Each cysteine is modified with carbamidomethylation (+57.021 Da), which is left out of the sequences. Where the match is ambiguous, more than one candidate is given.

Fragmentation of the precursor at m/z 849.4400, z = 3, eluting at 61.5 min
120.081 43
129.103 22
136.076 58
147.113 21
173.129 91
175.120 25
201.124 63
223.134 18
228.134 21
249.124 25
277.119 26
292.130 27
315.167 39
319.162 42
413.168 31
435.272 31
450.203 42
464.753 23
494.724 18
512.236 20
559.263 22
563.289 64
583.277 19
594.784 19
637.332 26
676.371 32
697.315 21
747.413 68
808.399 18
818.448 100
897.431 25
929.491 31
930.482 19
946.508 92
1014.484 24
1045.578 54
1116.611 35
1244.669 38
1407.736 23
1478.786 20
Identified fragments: 147.113 y1 +K; 319.162 y3 +GD; 450.203 y4 +M; 563.289 y5 +L; 676.371 y6 +I; 747.413 y7 +A; 818.448 y8 +A; 946.508 y9 +Q; 1045.578 y10 +V; 1116.611 y11 +A; 1244.669 y13 +GA; 1407.736 y14 +Y; 1478.786 y15 +A; 129.103 y1-18; 929.491 y9-17; 464.753 y9-18^2+; 637.332 b6-17; 173.129 int. SI-28; 201.124 int. SI; 228.134 int. IN; 292.130 int. AYG; 315.167 int. SIN; 413.168 int. PDEA; 512.236 int. PDEAV; 583.277 int. PDEAVA; 136.076 immonium Y
Rank 1: NKSINPDEAVAYGAAVQAAILMGDK
Match confidence: 0.99
Modifications: none
Calculated mass: 2545.2846 Da
Mass error: +5.3 ppm
Explained intensity: 77%
Neutral mass: 2545.298 Da
Stretches of unproven order: N1-V10, G13-A14, G23-D24

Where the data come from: Material from Homo sapiens was analysed. Method used for fragmentation: HCD.